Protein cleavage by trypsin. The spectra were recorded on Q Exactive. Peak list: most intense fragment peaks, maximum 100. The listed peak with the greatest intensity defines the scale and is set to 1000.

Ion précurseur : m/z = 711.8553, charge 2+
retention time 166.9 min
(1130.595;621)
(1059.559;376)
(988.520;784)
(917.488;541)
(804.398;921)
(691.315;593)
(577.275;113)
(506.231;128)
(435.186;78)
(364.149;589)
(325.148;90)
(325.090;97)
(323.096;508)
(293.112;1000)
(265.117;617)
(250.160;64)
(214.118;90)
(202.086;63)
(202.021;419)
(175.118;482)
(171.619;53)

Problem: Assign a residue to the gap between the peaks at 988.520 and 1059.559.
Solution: Observed 71.039, residue mass 71.037, matched to alanine (A).

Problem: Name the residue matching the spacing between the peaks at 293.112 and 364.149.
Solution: It works out to 71.037, which fits alanine (A) (residue mass 71.037).

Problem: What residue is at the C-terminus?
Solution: That is arginine (R).

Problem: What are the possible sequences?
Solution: YEAAALLNACLDR, probability 0.99

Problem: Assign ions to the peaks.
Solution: {"293.112": "b2", "804.398": "y7", "988.520": "y9", "1130.595": "y11", "265.117": "a2", "691.315": "y6", "364.149": "b3", "175.118": "y1", "1059.559": "y10", "577.275": "y5", "214.118": "internal AAA", "435.186": "b4"}

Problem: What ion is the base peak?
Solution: That's b2 at m/z 293.112, in other words the first 2 residues (YE), charge 1+.